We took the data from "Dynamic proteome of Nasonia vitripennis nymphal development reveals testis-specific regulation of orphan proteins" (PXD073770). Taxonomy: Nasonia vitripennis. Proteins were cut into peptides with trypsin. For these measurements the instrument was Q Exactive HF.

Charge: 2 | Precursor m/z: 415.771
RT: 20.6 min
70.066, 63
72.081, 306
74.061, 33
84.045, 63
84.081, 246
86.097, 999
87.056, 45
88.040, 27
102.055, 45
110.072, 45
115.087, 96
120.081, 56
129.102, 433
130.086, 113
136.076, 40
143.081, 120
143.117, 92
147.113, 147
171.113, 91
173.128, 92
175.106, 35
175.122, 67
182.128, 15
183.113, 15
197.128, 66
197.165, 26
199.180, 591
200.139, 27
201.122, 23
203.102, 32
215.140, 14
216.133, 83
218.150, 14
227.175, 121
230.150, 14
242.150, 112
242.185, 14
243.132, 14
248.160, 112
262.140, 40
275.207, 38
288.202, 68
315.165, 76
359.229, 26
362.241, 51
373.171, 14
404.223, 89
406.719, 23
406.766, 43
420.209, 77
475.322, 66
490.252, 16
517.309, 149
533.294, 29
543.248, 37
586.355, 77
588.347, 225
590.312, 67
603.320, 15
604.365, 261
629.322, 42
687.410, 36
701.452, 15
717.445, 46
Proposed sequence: LIELSKK
How sure: good
Alternative assignments: LLELSKK, speculative
Modified residues: none
Elemental formula: C38H71N9O11
Explained intensity: 58%
Bond coverage: 6 of 6
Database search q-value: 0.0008
Observed mass: 829.527 Da
Residues the ladder does not order: none
Annotated peaks, taking the likeliest candidate: imm(L/I) 86.10, a(2) 199.18, y(1)-H2O 129.10, y(5) 604.37, imm(K-NH3) 84.08, y(1) 147.11, b(2) 227.18, y(1)-NH3 130.09, internal-LS-CO 173.13, internal-SK 216.13, y(5)-H2O 586.36, y(4) 475.32, imm(E-H2O) 84.05, y(3) 362.24, y(6) 717.45, imm(E) 102.06, precursor-H2O++ 406.77, y(2) 275.21, y(6)++ 359.23, internal-LS 201.12, internal-LS-H2O 183.11, internal-IE 243.13, internal-IE-CO 215.14
Further peaks fit a co-eluting peptide: AAVAITQR (2+, m/z 415.25): b(2) 143.08, b(3) 242.15, y(3) 404.22, y(4) 517.31, y(5) 588.35, y(6) 687.41